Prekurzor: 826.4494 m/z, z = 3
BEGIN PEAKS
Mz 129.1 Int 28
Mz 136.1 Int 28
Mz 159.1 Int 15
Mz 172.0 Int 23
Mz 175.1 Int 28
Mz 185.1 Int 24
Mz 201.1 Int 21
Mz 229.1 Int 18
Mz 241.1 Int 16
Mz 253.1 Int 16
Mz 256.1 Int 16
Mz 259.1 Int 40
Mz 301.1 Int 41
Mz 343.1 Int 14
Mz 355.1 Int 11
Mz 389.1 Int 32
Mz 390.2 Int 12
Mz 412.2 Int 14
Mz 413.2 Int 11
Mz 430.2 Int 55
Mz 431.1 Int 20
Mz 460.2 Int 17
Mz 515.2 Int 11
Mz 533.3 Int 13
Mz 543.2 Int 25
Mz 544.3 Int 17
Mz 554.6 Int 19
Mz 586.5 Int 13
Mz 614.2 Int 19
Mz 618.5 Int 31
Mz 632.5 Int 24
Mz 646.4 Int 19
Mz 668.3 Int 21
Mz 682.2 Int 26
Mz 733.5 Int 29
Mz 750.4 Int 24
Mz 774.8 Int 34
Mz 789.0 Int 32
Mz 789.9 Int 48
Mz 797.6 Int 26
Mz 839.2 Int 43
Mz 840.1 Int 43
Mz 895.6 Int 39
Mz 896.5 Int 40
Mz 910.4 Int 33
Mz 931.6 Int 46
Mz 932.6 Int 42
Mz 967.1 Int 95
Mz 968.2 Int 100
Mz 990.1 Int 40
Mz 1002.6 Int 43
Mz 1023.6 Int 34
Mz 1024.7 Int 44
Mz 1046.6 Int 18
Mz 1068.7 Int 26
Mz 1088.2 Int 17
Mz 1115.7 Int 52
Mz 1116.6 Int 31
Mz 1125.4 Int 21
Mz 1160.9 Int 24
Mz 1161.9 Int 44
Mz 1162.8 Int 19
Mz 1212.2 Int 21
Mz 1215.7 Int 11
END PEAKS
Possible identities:
1) LDNSLDILKNHVLNELIQTER (confident)
Precursor error: -0.9 ppm | From protein: Mcf.2 transforming sequence (Mcf2, Q8BLE2) | Residues: 590-610 | Species: Mus musculus
Labelled peaks: {"968.2": "y16++", "430.2": "b4", "1115.7": "y9", "1024.7": "y17++", "1002.6": "y8", "910.4": "y15++", "789.0": "y20+++", "1116.6": "y9 isotope", "733.5": "y12++", "175.1": "y1", "682.2": "b12++", "797.6": "y13++", "543.2": "b5", "632.5": "b11++", "1125.4": "y19++", "201.1": "a2", "431.1": "b4 isotope", "646.4": "y5", "229.1": "b2", "343.1": "b3", "412.2": "b4-H2O", "533.3": "y4", "515.2": "y4-H2O or a5"}

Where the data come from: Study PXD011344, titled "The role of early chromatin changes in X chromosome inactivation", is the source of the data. Biological source: Mus musculus. Sample details: strain: TX1072 female embryonic stem cell line or derived clone; material: embryonic stem cell nuclear extract; extract: anti-FLAG immunoprecipitation, on-bead digest. Peptides were generated by digestion with trypsin. The spectra come from Orbitrap Fusion, and fragmentation was by HCD. Low-resolution MS/MS; allow 0.5 m/z on fragment masses.